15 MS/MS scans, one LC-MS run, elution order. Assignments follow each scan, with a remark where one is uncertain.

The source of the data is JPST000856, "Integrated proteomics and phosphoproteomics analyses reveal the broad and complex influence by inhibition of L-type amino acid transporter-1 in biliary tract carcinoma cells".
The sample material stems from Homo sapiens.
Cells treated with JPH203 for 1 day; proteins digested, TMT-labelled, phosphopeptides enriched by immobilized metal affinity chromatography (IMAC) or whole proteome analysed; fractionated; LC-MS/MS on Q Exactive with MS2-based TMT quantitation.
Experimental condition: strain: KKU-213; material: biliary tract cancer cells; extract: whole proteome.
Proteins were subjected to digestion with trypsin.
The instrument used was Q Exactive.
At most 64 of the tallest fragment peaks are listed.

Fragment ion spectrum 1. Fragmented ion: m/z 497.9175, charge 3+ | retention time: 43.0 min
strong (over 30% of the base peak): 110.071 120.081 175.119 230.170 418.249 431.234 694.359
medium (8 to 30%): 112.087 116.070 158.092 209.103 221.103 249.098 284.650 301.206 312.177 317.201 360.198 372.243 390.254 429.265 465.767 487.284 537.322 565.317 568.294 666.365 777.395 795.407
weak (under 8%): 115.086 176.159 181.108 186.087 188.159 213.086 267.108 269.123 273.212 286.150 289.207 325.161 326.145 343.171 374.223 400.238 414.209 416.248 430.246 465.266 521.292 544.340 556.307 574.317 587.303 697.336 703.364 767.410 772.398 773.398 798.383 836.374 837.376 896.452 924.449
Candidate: (+229.16)-STFETEHAGQR (prob. 99%)
PTMs: a TMT 6/10/11-plex tag on the N-terminus; Precursor mass error: -0.7 ppm; Explained intensity: 75%
Annotated peaks: 110.071: immonium H, 112.087: immonium R-NH3, 120.081: immonium F, 158.092: y1-NH3, 175.119: y1, 181.108: HA-CO internal, 186.087: GQ internal, 209.103: HA internal, 230.170: whole tag, 249.098: EH-H2O internal, 267.108: EH internal, 284.650: y5²⁺, 286.150: y2-NH3, 289.207: a1, 317.201: b1, 343.171: y3-NH3, 360.198: y3, 390.254: a2, 400.238: b2-H2O, 414.209: y4-NH3, 418.249: b2, 431.234: y4, 537.322: a3, 565.317: b3, 568.294: y5, 666.365: a4, 694.359: b4, 697.336: y6, 767.410: a5, 777.395: b5-H2O, 795.407: b5, 798.383: y7, 896.452: a6, 924.449: b6

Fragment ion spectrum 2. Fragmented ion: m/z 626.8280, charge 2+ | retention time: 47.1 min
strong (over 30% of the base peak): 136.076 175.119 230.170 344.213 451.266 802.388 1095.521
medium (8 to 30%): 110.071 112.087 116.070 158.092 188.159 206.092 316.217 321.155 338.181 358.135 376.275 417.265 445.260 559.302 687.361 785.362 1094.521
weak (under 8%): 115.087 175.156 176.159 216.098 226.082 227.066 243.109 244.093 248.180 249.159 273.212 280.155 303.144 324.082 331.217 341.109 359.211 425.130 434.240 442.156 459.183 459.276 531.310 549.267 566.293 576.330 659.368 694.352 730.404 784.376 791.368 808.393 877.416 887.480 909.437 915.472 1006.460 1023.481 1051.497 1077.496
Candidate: (+229.16)-NTNQDIYR (prob. 99%)
PTMs: a TMT 6/10/11-plex tag on the N-terminus; Precursor mass error: +0.3 ppm; Explained intensity: 70%
Annotated peaks: 112.087: immonium R-NH3, 136.076: immonium Y, 158.092: y1-NH3, 175.119: y1, 216.098: TN internal, 230.170: whole tag, 243.109: NQ internal, 244.093: QD internal, 316.217: a1, 321.155: y2-NH3, 338.181: y2, 344.213: b1, 358.135: NQD internal, 417.265: a2, 434.240: y3-NH3, 445.260: b2, 451.266: y3, 459.183: TNQD internal, 531.310: a3, 549.267: y4-NH3, 559.302: b3, 566.293: y4, 659.368: a4, 687.361: b4, 694.352: y5, 784.376: b5-H2O, 785.362: b5-NH3, 791.368: y6-NH3, 802.388: b5, 808.393: y6, 887.480: a6, 909.437: y7, 915.472: b6

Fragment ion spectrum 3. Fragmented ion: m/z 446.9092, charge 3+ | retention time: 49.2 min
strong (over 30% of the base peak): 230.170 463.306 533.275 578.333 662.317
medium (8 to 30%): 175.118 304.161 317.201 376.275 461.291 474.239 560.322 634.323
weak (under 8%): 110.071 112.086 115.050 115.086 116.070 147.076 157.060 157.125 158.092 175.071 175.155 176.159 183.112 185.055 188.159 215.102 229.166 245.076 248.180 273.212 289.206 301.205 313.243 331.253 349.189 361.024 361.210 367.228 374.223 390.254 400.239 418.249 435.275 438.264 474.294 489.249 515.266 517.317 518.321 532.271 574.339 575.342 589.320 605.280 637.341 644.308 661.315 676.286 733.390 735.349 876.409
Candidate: (+229.16)-STDEVDSK(+229.16) (prob. 99%)
PTMs: a TMT 6/10/11-plex tag on the N-terminus and a TMT 6/10/11-plex tag on K8; Precursor mass error: -1.7 ppm; Explained intensity: 71%
Annotated peaks: 215.102: VD internal, 230.170: whole tag, 245.076: DE internal, 289.206: a1, 317.201: b1, 376.275: y1, 390.254: a2, 400.239: b2-H2O, 418.249: b2, 463.306: y2, 515.266: b3-H2O, 533.275: b3, 560.322: y3-H2O, 578.333: y3, 634.323: a4, 644.308: b4-H2O, 662.317: b4, 876.409: b6

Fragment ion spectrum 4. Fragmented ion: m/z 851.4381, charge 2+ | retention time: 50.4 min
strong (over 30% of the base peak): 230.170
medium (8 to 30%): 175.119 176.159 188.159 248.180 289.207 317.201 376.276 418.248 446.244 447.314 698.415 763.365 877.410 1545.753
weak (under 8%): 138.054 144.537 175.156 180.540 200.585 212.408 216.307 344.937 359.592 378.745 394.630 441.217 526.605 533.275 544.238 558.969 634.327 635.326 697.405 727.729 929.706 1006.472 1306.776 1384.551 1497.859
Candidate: (+229.16)-SESTENQSYAK(+229.16) (prob. 99%)
PTMs: a TMT 6/10/11-plex tag on the N-terminus and a TMT 6/10/11-plex tag on K11; Precursor mass error: -0.4 ppm; Explained intensity: 53%
Annotated peaks: 230.170: whole tag, 289.207: a1, 317.201: b1, 376.276: y1, 418.248: a2, 446.244: b2, 447.314: y2, 533.275: b3, 634.327: b4, 697.405: y4, 763.365: b5, 877.410: b6

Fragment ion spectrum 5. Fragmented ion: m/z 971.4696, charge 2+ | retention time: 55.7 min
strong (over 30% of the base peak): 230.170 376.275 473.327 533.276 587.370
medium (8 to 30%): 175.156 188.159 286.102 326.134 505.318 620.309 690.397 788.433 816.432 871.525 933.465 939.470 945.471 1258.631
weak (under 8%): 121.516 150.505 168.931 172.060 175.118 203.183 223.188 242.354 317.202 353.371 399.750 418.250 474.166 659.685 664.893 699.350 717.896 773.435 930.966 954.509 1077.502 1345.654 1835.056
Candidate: (+229.16)-STDSPVEC(+57.02)M(+15.99)GQEK(+229.16) (prob. 99%)
PTMs: a TMT 6/10/11-plex tag on the N-terminus, carbamidomethylation on C8, oxidation on M9 and a TMT 6/10/11-plex tag on K13; Precursor mass error: +1.1 ppm; Explained intensity: 61%
Annotated peaks: 230.170: whole tag, 317.202: b1, 376.275: y1, 418.250: b2, 505.318: y2, 533.276: b3, 620.309: b4, 690.397: y4, 699.350: b5-H2O, 773.435: y5-CH4SO, 788.433: a6, 816.432: b6, 933.465: y6-CH4SO, 939.470: p-CH4SO²⁺, 945.471: b7, 1258.631: y9-CH4SO, 1345.654: y10-CH4SO

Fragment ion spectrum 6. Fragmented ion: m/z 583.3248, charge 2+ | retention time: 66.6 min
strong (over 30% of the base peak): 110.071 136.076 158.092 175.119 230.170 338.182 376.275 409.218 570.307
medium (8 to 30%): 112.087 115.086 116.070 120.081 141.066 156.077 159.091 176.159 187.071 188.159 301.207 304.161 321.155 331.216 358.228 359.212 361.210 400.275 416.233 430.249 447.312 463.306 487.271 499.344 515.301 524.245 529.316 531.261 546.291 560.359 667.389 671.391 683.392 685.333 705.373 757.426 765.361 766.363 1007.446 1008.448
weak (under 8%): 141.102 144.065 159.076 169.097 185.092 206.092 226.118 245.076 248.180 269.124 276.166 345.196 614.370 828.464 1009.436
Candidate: (+229.16)-AVVVDDYR (prob. 98%)
PTMs: a TMT 6/10/11-plex tag on the N-terminus; Precursor mass error: +0.7 ppm; Explained intensity: 34%
Annotated peaks: 112.087: immonium R-NH3, 136.076: immonium Y, 158.092: y1-NH3, 175.119: y1, 230.170: whole tag, 301.207: b1, 321.155: y2-NH3, 338.182: y2, 400.275: b2, 499.344: b3, 828.464: b6

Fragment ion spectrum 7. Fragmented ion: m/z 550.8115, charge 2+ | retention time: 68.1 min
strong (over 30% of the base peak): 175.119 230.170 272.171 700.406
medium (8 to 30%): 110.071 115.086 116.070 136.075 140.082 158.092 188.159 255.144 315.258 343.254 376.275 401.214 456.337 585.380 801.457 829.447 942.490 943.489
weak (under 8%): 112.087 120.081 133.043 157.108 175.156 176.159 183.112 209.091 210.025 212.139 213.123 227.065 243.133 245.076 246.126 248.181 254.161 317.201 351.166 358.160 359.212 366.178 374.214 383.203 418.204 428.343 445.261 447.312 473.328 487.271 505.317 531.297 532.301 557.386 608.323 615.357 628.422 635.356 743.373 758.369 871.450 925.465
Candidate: (+229.16)-LLEDEPR (prob. 99%)
PTMs: a TMT 6/10/11-plex tag on the N-terminus; Precursor mass error: +0.7 ppm; Explained intensity: 69%
Annotated peaks: 112.087: immonium R-NH3, 157.108: y1-H2O, 158.092: y1-NH3, 175.119: y1, 227.065: ED-H2O internal, 230.170: whole tag, 243.133: LE internal, 245.076: ED internal, 254.161: y2-H2O, 255.144: y2-NH3, 272.171: y2, 315.258: a1, 343.254: b1, 358.160: LED internal, 383.203: y3-H2O, 401.214: y3, 428.343: a2, 456.337: b2, 557.386: a3, 585.380: b3, 700.406: b4, 758.369: y6, 801.457: a5, 829.447: b5

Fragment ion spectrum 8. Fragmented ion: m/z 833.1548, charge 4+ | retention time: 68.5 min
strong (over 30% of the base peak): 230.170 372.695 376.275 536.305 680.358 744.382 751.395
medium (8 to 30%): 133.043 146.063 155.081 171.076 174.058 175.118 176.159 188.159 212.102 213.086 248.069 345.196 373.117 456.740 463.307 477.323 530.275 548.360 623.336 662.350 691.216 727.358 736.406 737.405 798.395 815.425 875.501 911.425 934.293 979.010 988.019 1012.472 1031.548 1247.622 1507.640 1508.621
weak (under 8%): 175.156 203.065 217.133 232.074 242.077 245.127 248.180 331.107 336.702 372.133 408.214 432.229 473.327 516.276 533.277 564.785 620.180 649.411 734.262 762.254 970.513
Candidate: (+229.16)-RGEGDAPFS(+79.97)EPGTTSTQRPSSPETATK(+229.16) (prob. 70%) / (+229.16)-RGEGDAPFSEPGTTSTQRPSS(+79.97)PETATK(+229.16) (prob. 10%)
Too few site-determining ions to place the modification firmly.
Annotated peaks, assuming the first: 230.170: whole tag, 372.695: b5²⁺, 376.275: y1, 408.214: b6²⁺, 456.740: b7²⁺, 477.323: y2, 516.276: y8-H2O²⁺, 530.275: b8²⁺, 548.360: y3, 564.785: b9-H3PO4²⁺, 649.411: y4, 727.358: b5-NH3, 744.382: b5, 798.395: b6-NH3, 815.425: b6, 875.501: y6, 979.010: y17-H2O²⁺, 988.019: y17²⁺, 1031.548: y8-H2O

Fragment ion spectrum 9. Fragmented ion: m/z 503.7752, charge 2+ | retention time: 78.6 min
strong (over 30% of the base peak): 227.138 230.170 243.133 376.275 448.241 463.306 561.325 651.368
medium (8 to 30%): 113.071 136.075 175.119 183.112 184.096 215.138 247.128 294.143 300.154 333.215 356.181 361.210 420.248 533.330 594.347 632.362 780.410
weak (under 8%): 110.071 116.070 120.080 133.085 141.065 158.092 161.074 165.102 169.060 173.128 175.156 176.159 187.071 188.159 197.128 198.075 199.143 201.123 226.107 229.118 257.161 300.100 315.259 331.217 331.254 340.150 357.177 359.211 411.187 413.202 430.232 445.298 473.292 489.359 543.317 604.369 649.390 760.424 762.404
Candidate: (+42.01)-ALEGMSK(+229.16) (prob. 99%)
PTMs: acetylation on the N-terminus and a TMT 6/10/11-plex tag on K7; Precursor mass error: -0.9 ppm; Explained intensity: 50%
Annotated peaks: 199.143: a2, 227.138: b2, 230.170: whole tag, 300.154: LEG internal, 356.181: b3, 376.275: y1, 413.202: b4, 445.298: y2-H2O, 463.306: y2, 594.347: y3, 651.368: y4, 762.404: y5-H2O, 780.410: y5

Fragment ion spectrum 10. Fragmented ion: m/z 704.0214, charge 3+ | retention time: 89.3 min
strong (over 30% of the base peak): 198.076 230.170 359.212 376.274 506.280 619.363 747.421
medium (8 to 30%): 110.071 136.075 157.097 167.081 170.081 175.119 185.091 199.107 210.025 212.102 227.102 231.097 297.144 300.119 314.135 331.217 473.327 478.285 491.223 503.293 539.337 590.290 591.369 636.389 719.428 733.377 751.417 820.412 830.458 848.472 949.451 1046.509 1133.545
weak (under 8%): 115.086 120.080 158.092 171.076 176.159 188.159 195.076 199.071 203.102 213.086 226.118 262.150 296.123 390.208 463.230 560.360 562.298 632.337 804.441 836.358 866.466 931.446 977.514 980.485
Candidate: (+229.16)-EFLQTESPESTELQSR (prob. 99%)
PTMs: a TMT 6/10/11-plex tag on the N-terminus; Precursor mass error: -0.2 ppm; Explained intensity: 61%
Annotated peaks: 120.080: immonium F, 157.097: SP-CO internal, 158.092: y1-NH3, 167.081: SP-H2O internal, 175.119: y1, 185.091: SP internal, 199.107: PE-CO internal, 203.102: TE-CO internal, 213.086: TE-H2O internal, 227.102: PE internal, 230.170: whole tag, 231.097: TE internal, 262.150: y2, 296.123: ESP-H2O internal, 314.135: ESP internal, 331.217: a1, 359.212: b1, 390.208: y3, 478.285: a2, 503.293: y4, 506.280: b2, 591.369: a3, 619.363: b3, 632.337: y5, 719.428: a4, 733.377: y6, 747.421: b4, 820.412: y7, 830.458: b5-H2O, 848.472: b5, 931.446: y8-H2O, 949.451: y8, 977.514: b6, 1046.509: y9, 1133.545: y10

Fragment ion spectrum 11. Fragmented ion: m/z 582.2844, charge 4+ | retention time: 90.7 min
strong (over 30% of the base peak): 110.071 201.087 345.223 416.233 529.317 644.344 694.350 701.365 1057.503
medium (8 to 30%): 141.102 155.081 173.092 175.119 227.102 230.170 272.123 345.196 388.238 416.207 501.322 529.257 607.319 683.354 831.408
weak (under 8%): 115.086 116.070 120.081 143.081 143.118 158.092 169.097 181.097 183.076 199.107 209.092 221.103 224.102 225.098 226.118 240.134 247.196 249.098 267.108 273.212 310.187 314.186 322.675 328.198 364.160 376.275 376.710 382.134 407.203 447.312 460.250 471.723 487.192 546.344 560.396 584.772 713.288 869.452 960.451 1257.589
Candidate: (+229.16)-DALDGPAAEAEPEHSFDGLR (prob. 99%)
PTMs: a TMT 6/10/11-plex tag on the N-terminus; Precursor mass error: +0.4 ppm; Explained intensity: 92%
Annotated peaks: 110.071: immonium H, 115.086: AA-CO internal, 120.081: immonium F, 141.102: PA-CO internal, 143.081: AA internal, 155.081: GP internal, 158.092: y1-NH3, 169.097: PA internal, 173.092: AE-CO internal, 175.119: y1, 183.076: AE-H2O internal, 199.107: EP-CO internal, 201.087: AE internal, 209.092: EP-H2O internal, 225.098: HS internal, 226.118: GPA internal, 227.102: EP internal, 230.170: whole tag, 240.134: PAA internal, 249.098: EH-H2O internal, 267.108: EH internal, 272.123: AAE internal, 328.198: y3-NH3, 345.196: b1, 345.223: y3, 364.160: PEH internal, 388.238: a2, 407.203: y7-H2O²⁺, 416.207: y7²⁺, 416.233: b2, 460.250: y4, 471.723: y8-H2O²⁺, 487.192: HSFD internal, 501.322: a3, 529.257: y9²⁺, 529.317: b3, 584.772: y10-H2O²⁺, 607.319: y5, 644.344: b4, 683.354: b5-H2O, 694.350: y6, 701.365: b5, 713.288: PEHSFD internal, 831.408: y7, 869.452: b7, 960.451: y8, 1057.503: y9, 1257.589: y11

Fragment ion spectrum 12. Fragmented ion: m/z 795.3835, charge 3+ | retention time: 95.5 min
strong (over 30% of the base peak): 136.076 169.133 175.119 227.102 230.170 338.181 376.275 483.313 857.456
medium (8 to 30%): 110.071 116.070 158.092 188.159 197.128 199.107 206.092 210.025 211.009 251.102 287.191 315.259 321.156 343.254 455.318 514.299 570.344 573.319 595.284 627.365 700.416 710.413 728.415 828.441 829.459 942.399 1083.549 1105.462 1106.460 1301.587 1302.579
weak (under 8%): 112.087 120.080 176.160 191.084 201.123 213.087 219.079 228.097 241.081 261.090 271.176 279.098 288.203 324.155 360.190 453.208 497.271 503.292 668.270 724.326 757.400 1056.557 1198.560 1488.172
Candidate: (+229.16)-GPVSGTEPEPVYSMEAADYR (prob. 99%)
PTMs: a TMT 6/10/11-plex tag on the N-terminus; Precursor mass error: +3.4 ppm; Explained intensity: 72%
Annotated peaks: 112.087: immonium R-NH3, 136.076: immonium Y, 158.092: y1-NH3, 169.133: PV-CO internal, 175.119: y1, 191.084: SM-CO internal, 197.128: PV internal, 199.107: EP-CO internal, 219.079: SM internal, 227.102: EP internal, 230.170: whole tag, 251.102: YS internal, 261.090: ME internal, 279.098: DY internal, 287.191: b1, 321.156: y2-NH3, 324.155: PEP internal, 338.181: y2, 360.190: PVY internal, 453.208: y3, 455.318: a3, 483.313: b3, 570.344: b4, 595.284: y5, 627.365: b5, 700.416: a6, 724.326: y6, 728.415: b6, 829.459: a7, 857.456: b7, 942.399: y8, 1083.549: b9, 1105.462: y9, 1106.460: y9+i, 1301.587: y11

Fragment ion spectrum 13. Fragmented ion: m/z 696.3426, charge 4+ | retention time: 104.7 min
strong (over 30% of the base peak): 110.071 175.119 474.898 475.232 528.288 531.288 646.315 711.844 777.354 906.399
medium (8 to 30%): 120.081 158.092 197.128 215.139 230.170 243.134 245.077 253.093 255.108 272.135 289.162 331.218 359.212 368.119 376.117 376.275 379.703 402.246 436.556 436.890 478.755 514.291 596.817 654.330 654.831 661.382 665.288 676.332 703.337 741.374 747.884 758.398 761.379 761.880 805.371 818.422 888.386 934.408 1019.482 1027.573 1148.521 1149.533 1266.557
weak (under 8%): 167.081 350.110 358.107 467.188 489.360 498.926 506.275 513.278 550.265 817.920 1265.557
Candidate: (+229.16)-EQRDPTVHDDVLELEMDELNR (prob. 99%)
PTMs: a TMT 6/10/11-plex tag on the N-terminus; Precursor mass error: -1.1 ppm; Explained intensity: 84%
Annotated peaks: 110.071: immonium H, 158.092: y1-NH3, 175.119: y1, 215.139: LE-CO internal, 230.170: whole tag, 243.134: LE internal, 245.077: DE internal, 253.093: HD internal, 272.135: y2-NH3, 289.162: y2, 331.218: a1, 358.107: EMD-H2O internal, 359.212: b1, 368.119: HDD internal, 376.117: EMD internal, 379.703: b4²⁺, 402.246: y3, 436.556: b9³⁺, 436.890: b9³⁺+i, 467.188: VHDD internal, 474.898: b10³⁺, 475.232: b10³⁺+i, 478.755: b6²⁺, 513.278: y4-H2O, 528.288: b7²⁺, 531.288: y4, 550.265: PTVHD internal, 596.817: b8²⁺, 646.315: y5, 654.330: b9²⁺, 654.831: b9²⁺+i, 665.288: PTVHDD internal, 703.337: b10-NH3²⁺, 711.844: b10²⁺, 741.374: b4-NH3, 758.398: b4, 761.379: b11²⁺, 761.880: b11²⁺+i, 777.354: y6, 817.920: b12²⁺, 818.422: b12²⁺+i, 888.386: y7-H2O, 906.399: y7, 1019.482: y8, 1148.521: y9, 1149.533: y9+i

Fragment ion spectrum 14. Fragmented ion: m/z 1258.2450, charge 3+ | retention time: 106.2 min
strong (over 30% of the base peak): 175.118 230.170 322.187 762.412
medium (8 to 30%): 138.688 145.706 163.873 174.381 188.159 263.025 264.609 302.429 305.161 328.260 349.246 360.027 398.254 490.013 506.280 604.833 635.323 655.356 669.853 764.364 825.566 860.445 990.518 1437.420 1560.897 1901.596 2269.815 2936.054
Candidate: (+229.16)-FEEESK(+229.16)EPVADEEEEDSDDDVEPITEFR (prob. 90%)
PTMs: a TMT 6/10/11-plex tag on the N-terminus and a TMT 6/10/11-plex tag on K6; Precursor mass error: +2.1 ppm; Explained intensity: 58%
Annotated peaks: 175.118: y1, 230.170: whole tag, 305.161: y2-NH3, 322.187: y2, 349.246: a1, 506.280: b2, 604.833: b6²⁺, 635.323: b3, 762.412: y6, 764.364: b4, 860.445: b11²⁺, 990.518: y8

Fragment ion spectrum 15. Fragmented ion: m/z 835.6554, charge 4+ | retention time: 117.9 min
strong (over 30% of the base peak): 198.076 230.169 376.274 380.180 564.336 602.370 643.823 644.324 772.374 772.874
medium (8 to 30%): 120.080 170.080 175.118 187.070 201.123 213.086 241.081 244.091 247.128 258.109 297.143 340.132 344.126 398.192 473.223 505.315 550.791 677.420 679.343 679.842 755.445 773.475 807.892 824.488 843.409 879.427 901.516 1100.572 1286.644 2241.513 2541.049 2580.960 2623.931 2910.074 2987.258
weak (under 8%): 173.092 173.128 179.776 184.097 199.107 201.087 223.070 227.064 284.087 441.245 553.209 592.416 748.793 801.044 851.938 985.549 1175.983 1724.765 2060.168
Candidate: (+229.16)-LREEEVDADAADAAAAEEEDGEFLGMK(+229.16) (prob. 90%)
PTMs: a TMT 6/10/11-plex tag on the N-terminus and a TMT 6/10/11-plex tag on K27; Precursor mass error: +1.8 ppm; Explained intensity: 46%
Annotated peaks: 120.080: immonium F, 230.169: whole tag, 258.109: ADA internal, 376.274: y1, 550.791: b7²⁺, 564.336: y3, 643.823: b9²⁺, 644.324: b9²⁺+i, 677.420: y4, 679.343: b10²⁺, 679.842: b10²⁺+i, 772.374: b12²⁺, 772.874: b12²⁺+i, 807.892: b13²⁺, 824.488: y5, 843.409: b14²⁺, 985.549: b6, 1100.572: b7, 1286.644: b9